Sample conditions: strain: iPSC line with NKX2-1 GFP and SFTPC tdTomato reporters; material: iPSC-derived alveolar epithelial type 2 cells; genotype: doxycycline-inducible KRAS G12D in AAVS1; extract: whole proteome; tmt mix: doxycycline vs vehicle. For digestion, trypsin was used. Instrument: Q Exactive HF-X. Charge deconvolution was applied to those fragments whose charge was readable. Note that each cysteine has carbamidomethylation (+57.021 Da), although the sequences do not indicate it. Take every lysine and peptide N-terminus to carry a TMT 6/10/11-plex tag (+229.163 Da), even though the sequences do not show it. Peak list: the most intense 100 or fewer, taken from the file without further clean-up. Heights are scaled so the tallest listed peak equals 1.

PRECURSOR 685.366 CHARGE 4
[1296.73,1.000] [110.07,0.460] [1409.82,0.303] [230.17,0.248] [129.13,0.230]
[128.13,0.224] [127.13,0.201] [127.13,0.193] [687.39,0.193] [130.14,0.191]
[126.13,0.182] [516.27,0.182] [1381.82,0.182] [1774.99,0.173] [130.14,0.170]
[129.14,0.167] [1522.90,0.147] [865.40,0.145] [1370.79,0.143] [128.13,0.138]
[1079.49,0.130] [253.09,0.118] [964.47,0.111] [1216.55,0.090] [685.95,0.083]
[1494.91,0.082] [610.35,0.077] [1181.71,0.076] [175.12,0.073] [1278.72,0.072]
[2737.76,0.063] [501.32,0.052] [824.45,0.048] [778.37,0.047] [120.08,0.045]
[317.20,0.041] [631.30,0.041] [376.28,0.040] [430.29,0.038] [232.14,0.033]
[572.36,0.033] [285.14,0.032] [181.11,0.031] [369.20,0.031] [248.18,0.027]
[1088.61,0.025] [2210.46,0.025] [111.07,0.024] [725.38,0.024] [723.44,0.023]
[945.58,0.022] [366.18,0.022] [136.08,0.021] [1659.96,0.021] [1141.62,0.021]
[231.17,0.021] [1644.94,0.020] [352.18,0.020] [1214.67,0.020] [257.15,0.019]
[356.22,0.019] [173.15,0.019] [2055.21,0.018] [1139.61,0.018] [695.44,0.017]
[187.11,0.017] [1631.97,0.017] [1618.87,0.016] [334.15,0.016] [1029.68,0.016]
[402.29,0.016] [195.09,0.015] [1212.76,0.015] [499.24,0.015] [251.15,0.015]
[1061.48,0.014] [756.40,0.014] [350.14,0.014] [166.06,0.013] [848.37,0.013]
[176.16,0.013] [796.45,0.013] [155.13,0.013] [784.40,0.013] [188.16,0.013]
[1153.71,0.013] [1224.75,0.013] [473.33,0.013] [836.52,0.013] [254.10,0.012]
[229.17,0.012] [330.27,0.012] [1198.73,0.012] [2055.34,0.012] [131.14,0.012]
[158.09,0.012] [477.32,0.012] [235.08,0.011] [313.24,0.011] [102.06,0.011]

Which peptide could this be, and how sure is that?
SIAADHKDLIHDVSFDFHGR
Conf.: firm

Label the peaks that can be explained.
110.07 immonium H; 111.07 immonium H M+1; 120.08 immonium F; 126.13 reporter ion; 127.13 reporter ion; 127.13 reporter ion; 128.13 reporter ion; 128.13 reporter ion; 129.13 reporter ion; 129.14 reporter ion; 130.14 reporter ion; 130.14 reporter ion; 131.14 reporter ion; 158.09 y1-17; 175.12 y1; 187.11 VS internal; 195.09 HG internal; 230.17 whole tag; 231.17 whole tag M+1; 232.14 y2; 251.15 IH internal; 253.09 DH internal; 254.10 DH internal M+1; 285.14 FH internal; 317.20 b1; 350.14 SFD internal; 352.18 y3-17; 366.18 IHD internal; 369.20 y3; 402.29 a2; 430.29 b2; 473.33 a3; 499.24 y4-17; 501.32 b3; 516.27 y4; 572.36 b4; 610.35 DHK internal; 631.30 y5; 687.39 b5; 723.44 HKDL internal; 725.38 DHKD internal; 778.37 y6; 796.45 a6; 824.45 b6; 848.37 y7-17; 865.40 y7; 964.47 y8; 1061.48 y9-18; 1079.49 y9; 1153.71 a7; 1181.71 b7; 1216.55 y10; 1278.72 b8-18; 1296.73 b8; 1381.82 a9; 1409.82 b9; 1494.91 a10; 1522.90 b10; 1631.97 a11; 1659.96 b11; 1774.99 b12

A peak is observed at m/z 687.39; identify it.
That's b5 at m/z 687.39, in other words the first 5 residues (SIAAD), charge 1+.

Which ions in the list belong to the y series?
y1, y2, y3, y4, y5, y6, y7, y8, y9 and y10.

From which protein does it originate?
Nucleoporin SEH1 (SEH1L, Q96EE3), residues 6 to 25.